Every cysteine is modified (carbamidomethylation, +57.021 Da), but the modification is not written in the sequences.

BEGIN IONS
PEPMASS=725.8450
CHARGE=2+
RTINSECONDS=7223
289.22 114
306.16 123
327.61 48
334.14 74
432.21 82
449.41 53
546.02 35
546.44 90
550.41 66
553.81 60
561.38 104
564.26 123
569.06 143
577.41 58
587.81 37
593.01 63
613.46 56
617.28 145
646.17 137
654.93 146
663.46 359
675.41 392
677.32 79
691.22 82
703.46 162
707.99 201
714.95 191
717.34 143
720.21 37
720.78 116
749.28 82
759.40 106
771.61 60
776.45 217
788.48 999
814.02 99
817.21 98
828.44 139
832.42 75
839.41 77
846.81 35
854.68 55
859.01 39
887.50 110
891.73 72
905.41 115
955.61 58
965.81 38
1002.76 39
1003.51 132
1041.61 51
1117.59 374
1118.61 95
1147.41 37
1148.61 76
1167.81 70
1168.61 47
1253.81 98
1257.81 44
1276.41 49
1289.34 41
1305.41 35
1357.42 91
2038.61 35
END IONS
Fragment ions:
- y7, 788.48
- y6, 675.41
- y10, 1117.59
- b5, 663.46
- b6, 776.45
- b4, 564.26
- a2, 306.16
- y8, 887.50
- b6-NH3, 759.40
- y5, 561.38
- y10 isotope, 1118.61
- b3-NH3, 432.21
- b2, 334.14
- y10-H2O^2+, 550.41
- b3, 449.41
Likeliest peptide: WFDDVINDAAER
Chance of being right: 0.99
Alternative assignments: none
Elemental formula: C64H91N17O22
Precursor error: +15.8 ppm
Cleavages seen: 6 of 11
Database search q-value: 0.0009
Protein match: Phosphoserine aminotransferase (serC, A0A975BB75)
Protein positions: 47-58
Taxon: Desulfonema limicola
Order not shown by the fragments: W1-F2, D8-R12

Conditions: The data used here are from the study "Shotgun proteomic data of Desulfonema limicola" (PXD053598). Sample source (organism): Desulfonema limicola str. Jadebusen. Sample details: strain: Jadebusen; material: cells; extract: whole-cell urea/thiourea lysate, tryptic in-solution digest (shotgun). Proteolysis was carried out with trypsin. Analysis was carried out on Bruker Daltonics amaZon series. Fragment tolerance: 0.5 m/z.